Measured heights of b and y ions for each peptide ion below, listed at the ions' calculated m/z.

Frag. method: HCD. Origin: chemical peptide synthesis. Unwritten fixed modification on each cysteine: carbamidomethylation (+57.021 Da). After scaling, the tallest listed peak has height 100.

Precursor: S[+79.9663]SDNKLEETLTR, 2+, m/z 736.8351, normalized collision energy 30
175.119(17%)(y1) 276.167(9%)(y2) 389.251(4%)(y3) 490.298(14%)(y4) 495.285(8%)(y8++)
552.306(73%)(y9++) 609.820(13%)(y10++) 619.341(27%)(y5) 653.336(25%)(y11++) 748.384(64%)(y6)
861.468(100%)(y7) 989.563(14%)(y8) 1103.605(16%)(y9)

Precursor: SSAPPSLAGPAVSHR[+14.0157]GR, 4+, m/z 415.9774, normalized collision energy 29
175.071(5%)(b2) 246.108(1%)(b3) 270.162(1%)(y4++) 298.507(27%)(y8+++) 313.678(6%)(y5++)
317.514(5%)(y9+++) 343.161(4%)(b4) 363.212(11%)(y6++) 398.730(30%)(y7++) 440.249(6%)(y13+++)
447.257(57%)(y8++) 472.600(22%)(y14+++) 475.768(93%)(y9++) 511.286(100%)(y10++) 527.246(11%)(b6)
567.828(14%)(y11++) 611.344(13%)(y12++) 626.348(2%)(y5) 640.330(15%)(b7) 659.871(26%)(y13++)
708.397(4%)(y14++)

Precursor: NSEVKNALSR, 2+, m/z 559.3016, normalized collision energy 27
175.119(10%)(y1) 202.082(50%)(b2) 262.151(12%)(y2) 331.125(75%)(b3) 344.709(7%)(y6++)
375.235(9%)(y3) 394.243(18%)(y7++) 430.193(24%)(b4) 446.272(22%)(y4) 458.764(33%)(y8++)
502.280(79%)(y9++) 558.288(3%)(b5) 560.315(85%)(y5) 672.331(6%)(b6) 688.410(100%)(y6)
743.368(5%)(b7) 787.478(85%)(y7) 856.452(4%)(b8) 916.521(33%)(y8) 943.484(4%)(b9)
1003.553(3%)(y9)

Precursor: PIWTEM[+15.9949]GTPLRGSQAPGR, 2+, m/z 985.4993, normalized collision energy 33
175.119(68%)(y1) 211.144(86%)(b2) 232.140(6%)(y2) 329.193(96%)(y3) 397.223(48%)(b3)
400.230(34%)(y4) 498.271(31%)(b4) 519.794(54%)(y10++) 528.289(16%)(y5) 570.318(12%)(y11++)
598.828(27%)(y12++) 615.321(15%)(y6) 627.314(21%)(b5) 672.342(100%)(y7) 736.867(3%)(y14++)
787.391(6%)(y15++) 828.443(4%)(y8) 869.933(15%)(b16++) 880.431(10%)(y16++) 936.973(8%)(y17++)
1038.580(14%)(y10) 1139.628(4%)(y11) 1196.649(6%)(y12) 1298.656(4%)(b11) 1641.805(9%)(b15)

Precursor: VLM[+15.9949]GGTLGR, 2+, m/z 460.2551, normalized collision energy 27
175.119(2%)(y1) 213.160(37%)(b2) 232.140(7%)(y2) 345.224(4%)(y3) 354.179(47%)(y7++)
360.195(13%)(b3) 410.721(51%)(y8++) 446.272(5%)(y4) 503.294(12%)(y5) 560.315(100%)(y6)
707.350(98%)(y7) 820.435(6%)(y8)

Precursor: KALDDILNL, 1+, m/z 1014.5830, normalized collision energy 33
200.139(12%)(b2) 246.145(8%)(y2) 313.223(36%)(b3) 359.229(5%)(y3) 428.250(69%)(b4)
543.277(100%)(b5) 656.361(98%)(b6) 769.445(57%)(b7) 883.488(20%)(b8)

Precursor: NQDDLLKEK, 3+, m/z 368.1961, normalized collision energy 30
147.113(55%)(y1) 202.629(46%)(y3++) 243.109(12%)(b2) 259.171(67%)(y4++) 276.155(77%)(y2)
315.713(53%)(y5++) 373.226(63%)(y6++) 404.250(100%)(y3) 430.740(59%)(y7++) 473.163(4%)(b4)
517.334(96%)(y4) 630.419(25%)(y5) 745.445(10%)(y6) 860.472(3%)(y7)

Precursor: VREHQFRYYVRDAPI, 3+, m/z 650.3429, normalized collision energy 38
132.102(2%)(y1) 229.155(48%)(y2) 256.177(5%)(b2) 261.643(1%)(b4++) 300.192(2%)(y3)
325.672(10%)(b5++) 385.219(6%)(b3) 399.206(2%)(b6++) 477.257(8%)(b7++) 522.278(15%)(b4)
558.789(2%)(b8++) 571.320(2%)(y5) 640.320(7%)(b9++) 650.337(100%)(b5) 670.388(4%)(y6)
689.854(4%)(b10++) 714.375(4%)(y11++) 767.905(5%)(b11++) 782.905(8%)(y12++) 833.452(7%)(y7)
847.426(11%)(y13++) 860.937(3%)(b13++) 996.515(11%)(y8)